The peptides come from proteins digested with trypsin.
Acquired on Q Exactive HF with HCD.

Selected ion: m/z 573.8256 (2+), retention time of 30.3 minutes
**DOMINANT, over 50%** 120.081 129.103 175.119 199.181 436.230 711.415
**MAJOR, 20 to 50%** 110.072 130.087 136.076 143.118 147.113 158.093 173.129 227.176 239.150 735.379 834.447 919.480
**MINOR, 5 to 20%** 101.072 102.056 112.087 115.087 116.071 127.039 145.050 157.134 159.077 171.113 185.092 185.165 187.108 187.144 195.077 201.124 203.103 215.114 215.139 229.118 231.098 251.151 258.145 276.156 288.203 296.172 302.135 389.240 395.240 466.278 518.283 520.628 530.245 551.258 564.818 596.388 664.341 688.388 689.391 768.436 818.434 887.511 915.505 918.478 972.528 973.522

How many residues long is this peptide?
A total of 9 residues.

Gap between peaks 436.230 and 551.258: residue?
The interval measures 115.028 and matches aspartate (D), residue mass 115.027.

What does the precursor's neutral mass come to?
1145.637 Da, i.e. (m/z − 1.00728) × 2.

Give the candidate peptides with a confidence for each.
1) RLVNIDNFR, 0.95

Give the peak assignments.
175.119 y1, 436.230 y3, 551.258 y4, 664.341 y5, 596.388 b5, 711.415 b6, 972.528 b8, 158.093 y1-NH3, 466.278 b4-NH3, 564.818 precursor-H2O++, 112.087 imm. R-NH3, 120.081 imm. F

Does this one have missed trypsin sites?
Yes, 1: after R1.